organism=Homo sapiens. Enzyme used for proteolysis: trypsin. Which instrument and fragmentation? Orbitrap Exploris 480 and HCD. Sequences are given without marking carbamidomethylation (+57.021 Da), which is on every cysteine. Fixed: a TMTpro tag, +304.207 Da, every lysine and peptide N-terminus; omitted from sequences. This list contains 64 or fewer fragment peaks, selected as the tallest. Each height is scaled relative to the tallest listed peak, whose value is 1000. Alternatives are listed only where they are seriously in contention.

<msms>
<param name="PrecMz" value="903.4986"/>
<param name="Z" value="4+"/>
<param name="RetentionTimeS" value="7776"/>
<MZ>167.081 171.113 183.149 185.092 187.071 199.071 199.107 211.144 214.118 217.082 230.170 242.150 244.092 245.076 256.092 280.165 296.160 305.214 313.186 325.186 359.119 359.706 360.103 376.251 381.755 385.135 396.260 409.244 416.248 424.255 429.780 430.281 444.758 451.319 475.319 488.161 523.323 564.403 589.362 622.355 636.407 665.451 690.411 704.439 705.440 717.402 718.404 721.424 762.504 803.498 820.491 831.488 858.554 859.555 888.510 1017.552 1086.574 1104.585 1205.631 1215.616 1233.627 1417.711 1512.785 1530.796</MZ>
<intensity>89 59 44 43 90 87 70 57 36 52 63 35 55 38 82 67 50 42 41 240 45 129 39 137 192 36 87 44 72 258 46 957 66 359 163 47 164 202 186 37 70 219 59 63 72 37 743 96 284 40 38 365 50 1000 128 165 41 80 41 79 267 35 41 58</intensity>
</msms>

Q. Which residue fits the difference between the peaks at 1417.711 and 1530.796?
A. A difference of 113.085 is observed; it matches leucine or isoleucine (L/I), residue mass 113.084.

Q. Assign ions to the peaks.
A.
451.32 → y1
564.40 → y2
665.45 → y3
762.50 → y4
381.76 → y4(2+)
859.56 → y5
430.28 → y5(2+)
376.25 → b1
475.32 → b2
589.36 → b3
718.40 → b4
831.49 → b5
888.51 → b6
1017.55 → b7
1104.59 → b8
1233.63 → b9
1417.71 → b11
1530.80 → b12
1086.57 → b8-H2O
1215.62 → b9-H2O
1512.79 → b12-H2O
690.41 → a4
803.50 → a5
1205.63 → a9
167.08 → internal PS-H2O
171.11 → internal IG
183.15 → internal LP-CO
185.09 → internal PS
187.07 → internal GE
199.07 → internal ES-H2O
199.11 → internal PT
211.14 → internal LP
214.12 → internal VN
217.08 → internal ES
242.15 → internal IQ
244.09 → internal NE
245.08 → internal DE
296.16 → internal PPT
313.19 → internal NVV
325.19 → internal PLN
359.12 → internal QDD
360.10 → internal DDE
409.24 → internal PPTI
424.26 → internal PLNV
488.16 → internal QDDE
523.32 → internal PLNVV
622.36 → internal PSLPLN
636.41 → internal PLNVVI
305.21 → cleaved tag

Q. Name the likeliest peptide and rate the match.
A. AVNEIGESEPSLPLNVVIQDDEVPPTIK, 99%

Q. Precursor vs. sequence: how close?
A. Theoretical m/z 903.4982; mass error +0.4 ppm.

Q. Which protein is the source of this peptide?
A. Titin (TTN, Q8WZ42), residues 16298 to 16325.

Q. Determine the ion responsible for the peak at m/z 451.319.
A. The peak at m/z 451.319 belongs to y1, i.e. the last residue (K), charge 1+.

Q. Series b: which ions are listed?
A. b1, b2, b3, b4, b5, b6, b7, b8, b9, b11 and b12.